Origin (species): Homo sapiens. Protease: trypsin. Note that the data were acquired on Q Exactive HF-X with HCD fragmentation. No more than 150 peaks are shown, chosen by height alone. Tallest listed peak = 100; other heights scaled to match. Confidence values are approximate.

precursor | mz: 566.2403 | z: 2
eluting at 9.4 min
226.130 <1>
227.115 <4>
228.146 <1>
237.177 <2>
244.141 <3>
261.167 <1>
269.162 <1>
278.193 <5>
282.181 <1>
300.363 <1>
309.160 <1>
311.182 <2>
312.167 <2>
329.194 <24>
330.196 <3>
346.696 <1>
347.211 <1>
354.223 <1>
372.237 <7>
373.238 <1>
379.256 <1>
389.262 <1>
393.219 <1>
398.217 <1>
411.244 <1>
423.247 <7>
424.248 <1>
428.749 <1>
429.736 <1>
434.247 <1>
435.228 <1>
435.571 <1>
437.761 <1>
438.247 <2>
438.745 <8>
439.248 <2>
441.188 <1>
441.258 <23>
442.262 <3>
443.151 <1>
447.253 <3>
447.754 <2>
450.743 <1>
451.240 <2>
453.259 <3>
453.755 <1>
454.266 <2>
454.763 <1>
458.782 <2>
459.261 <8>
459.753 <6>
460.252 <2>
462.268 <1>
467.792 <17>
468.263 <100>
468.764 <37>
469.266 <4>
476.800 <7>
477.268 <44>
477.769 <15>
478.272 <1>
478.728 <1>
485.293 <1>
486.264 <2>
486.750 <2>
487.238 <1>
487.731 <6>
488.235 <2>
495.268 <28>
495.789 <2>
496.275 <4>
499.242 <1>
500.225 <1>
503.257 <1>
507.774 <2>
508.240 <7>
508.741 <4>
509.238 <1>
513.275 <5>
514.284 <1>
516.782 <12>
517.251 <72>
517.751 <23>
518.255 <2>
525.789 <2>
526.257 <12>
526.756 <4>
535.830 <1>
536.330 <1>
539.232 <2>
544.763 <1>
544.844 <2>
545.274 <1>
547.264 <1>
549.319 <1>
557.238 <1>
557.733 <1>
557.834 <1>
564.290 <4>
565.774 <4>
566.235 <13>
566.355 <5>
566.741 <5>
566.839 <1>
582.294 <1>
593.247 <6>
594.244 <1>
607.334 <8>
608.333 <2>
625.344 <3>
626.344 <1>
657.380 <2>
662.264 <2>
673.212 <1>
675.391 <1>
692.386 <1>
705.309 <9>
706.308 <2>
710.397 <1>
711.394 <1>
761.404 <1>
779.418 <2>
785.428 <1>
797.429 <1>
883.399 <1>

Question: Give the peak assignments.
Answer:
ion	m/z
b(2)-H2O	226.130
b(2)-NH3	227.115
b(2)	244.141
y(3)-H2O	311.182
y(3)-NH3	312.167
y(3)	329.194
y(3) 13C	330.196
b(3)-H2O	354.223
b(3)	372.237
b(3) 13C	373.238
y(4)-H3PO4	398.217
b(4)-H3PO4	441.258
b(4)-H3PO4 13C	442.262
y(5)-H3PO4	495.268
y(5)-H3PO4 13C	496.275
prec-H3PO4 2+	517.251
prec-H3PO4 2+ 13C	517.751
prec-H3PO4 2+ 13C2	518.255
b(4)	539.232
prec-H2O 2+	557.238
prec-NH3 2+	557.733
y(5)	593.247
y(6)-H3PO4	662.264
b(6)-H3PO4	705.309
b(6)-H3PO4 13C	706.308

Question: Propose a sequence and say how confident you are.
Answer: {"SRKS(+79.97)PS(+79.97)PGR": 0.99}

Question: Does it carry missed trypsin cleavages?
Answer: The sequence shows 2: after R2 and K3.

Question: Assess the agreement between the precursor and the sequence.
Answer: The m/z calculates to 566.2390, so the error is +2.3 ppm.